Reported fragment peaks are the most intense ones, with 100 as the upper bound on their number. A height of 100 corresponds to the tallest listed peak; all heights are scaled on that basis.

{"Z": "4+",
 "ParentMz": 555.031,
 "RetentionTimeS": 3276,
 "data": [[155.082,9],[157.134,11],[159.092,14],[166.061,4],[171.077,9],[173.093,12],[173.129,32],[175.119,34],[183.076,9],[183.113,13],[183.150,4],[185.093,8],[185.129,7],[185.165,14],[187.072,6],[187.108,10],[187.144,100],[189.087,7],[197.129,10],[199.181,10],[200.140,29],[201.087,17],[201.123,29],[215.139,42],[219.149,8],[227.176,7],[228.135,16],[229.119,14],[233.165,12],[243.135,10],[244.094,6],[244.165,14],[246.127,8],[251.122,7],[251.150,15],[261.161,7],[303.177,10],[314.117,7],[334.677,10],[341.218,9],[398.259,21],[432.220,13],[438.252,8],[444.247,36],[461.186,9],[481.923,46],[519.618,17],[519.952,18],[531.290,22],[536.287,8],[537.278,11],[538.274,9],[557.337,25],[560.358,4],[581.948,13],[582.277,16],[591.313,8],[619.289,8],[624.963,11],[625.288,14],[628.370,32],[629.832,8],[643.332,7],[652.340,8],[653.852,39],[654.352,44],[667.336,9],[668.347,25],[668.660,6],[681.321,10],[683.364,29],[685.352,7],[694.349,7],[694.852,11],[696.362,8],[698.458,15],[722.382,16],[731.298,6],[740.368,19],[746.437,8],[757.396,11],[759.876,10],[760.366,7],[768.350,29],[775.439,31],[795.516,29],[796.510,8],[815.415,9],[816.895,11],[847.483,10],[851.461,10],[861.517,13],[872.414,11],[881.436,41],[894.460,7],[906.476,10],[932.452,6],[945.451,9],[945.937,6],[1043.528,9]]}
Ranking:
- TLLEQNMESKDLFHVEQR (very strong)
Theoretical neutral mass: 2216.0896 Da; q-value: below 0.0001; Measured neutral mass: 2216.095 Da; Residues whose order the peaks leave open: T1-L2, E4-Q5, S9-K10, D11-L12
Fragment assignments: 175.12 is y1 | 187.14 is a2 | 197.13 is b2-H2O | 215.14 is b2 | 303.18 is y2 | 334.68 is y5++ | 432.22 is y3 | 444.25 is internal SKDL | 531.29 is y4 | 629.83 is y10++ | 668.35 is y5 | 685.35 is y11-H2O++ | 694.35 is y11++ | 694.85 is y11++ isotope | 759.88 is y12++ | 815.42 is y6 | 816.90 is y13++ | 872.41 is y14-NH3++ | 945.45 is y15++ | 1043.53 is y8

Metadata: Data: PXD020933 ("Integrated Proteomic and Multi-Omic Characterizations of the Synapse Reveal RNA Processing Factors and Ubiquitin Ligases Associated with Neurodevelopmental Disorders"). Species in the dataset: Homo sapiens and Mus musculus. The sample: strain: hiPSC-derived induced neurons; material: induced neurons; time: 3 weeks; extract: postsynaptic density fraction. Digested with trypsin. Acquisition: HCD on Q Exactive.